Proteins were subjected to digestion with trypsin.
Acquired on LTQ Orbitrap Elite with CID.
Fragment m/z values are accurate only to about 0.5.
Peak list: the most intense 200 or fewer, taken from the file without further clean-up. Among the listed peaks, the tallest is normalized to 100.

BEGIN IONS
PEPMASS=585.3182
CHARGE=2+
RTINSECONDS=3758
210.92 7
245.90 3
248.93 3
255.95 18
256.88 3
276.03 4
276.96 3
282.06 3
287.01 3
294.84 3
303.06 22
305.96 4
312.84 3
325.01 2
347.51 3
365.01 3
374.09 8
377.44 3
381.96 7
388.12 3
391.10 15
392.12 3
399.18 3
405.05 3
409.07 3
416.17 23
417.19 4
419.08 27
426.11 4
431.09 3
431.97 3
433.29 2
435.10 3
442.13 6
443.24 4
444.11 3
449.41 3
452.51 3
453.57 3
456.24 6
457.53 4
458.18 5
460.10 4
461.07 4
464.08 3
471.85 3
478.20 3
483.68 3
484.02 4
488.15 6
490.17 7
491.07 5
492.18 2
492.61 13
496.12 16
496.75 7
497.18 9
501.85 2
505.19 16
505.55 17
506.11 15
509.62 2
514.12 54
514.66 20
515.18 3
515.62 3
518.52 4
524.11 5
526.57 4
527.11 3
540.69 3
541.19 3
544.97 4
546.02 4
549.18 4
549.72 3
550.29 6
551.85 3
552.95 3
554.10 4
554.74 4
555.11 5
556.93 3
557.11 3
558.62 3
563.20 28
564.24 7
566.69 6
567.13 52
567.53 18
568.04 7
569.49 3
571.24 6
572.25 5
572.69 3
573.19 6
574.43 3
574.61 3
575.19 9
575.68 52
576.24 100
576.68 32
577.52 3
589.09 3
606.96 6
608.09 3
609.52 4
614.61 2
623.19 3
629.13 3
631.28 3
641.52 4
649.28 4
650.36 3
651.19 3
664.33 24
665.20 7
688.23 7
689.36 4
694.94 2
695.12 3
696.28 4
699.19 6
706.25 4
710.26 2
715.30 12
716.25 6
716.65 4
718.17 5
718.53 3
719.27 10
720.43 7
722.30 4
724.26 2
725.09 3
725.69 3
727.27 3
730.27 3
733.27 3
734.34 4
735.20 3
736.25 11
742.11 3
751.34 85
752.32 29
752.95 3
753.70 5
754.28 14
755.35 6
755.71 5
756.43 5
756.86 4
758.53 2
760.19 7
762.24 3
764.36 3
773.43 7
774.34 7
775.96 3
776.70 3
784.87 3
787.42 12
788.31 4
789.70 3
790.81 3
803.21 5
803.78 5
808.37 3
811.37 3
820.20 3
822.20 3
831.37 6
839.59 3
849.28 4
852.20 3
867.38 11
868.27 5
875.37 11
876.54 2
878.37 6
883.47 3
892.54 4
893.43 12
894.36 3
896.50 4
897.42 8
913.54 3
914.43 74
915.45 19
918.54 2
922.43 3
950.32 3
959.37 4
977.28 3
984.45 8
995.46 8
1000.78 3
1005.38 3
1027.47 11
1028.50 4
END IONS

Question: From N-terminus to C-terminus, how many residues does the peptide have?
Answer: The peptide is 10 residues long.

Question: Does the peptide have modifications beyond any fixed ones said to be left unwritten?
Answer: No reportable modification.

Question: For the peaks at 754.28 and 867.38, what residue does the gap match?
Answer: Measured gap 113.10 versus residue mass 113.08: a match to leucine or isoleucine (L/I).

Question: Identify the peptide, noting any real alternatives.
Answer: AALYSTFLQR
Confidence: 0.99

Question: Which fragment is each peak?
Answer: b3 255.95; y2 303.06; a4 391.10; y3 416.17; y3 iso1 417.19; b4 419.08; b5-H2O 488.15; y8-H2O++ 505.19; y8++ 514.12; y4 563.20; y4 iso1 564.24; prec-H2O++ 576.24; y5 664.33; y5 iso1 665.20; b7-H2O 736.25; y6 751.34; y6 iso1 752.32; b7 754.28; b7 iso1 755.35; b8 867.38; b8 iso1 868.27; y7 914.43; y7 iso1 915.45; b9 995.46; y8 1027.47; y8 iso1 1028.50

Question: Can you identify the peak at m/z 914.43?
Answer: The signal at m/z 914.43 corresponds to y7, namely the last 7 residues (YSTFLQR), charge 1+.

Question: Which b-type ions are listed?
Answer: b3, b4, b7, b8 and b9.

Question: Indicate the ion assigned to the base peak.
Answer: The signal at m/z 576.24 corresponds to prec-H2O++, namely the whole peptide after loss of water.

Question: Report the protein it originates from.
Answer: 1-deoxy-D-xylulose-5-phosphate synthase (dxs, B5ZS68, Rhizobium leguminosarum), residues 390 to 399 (shared; other genes: 1).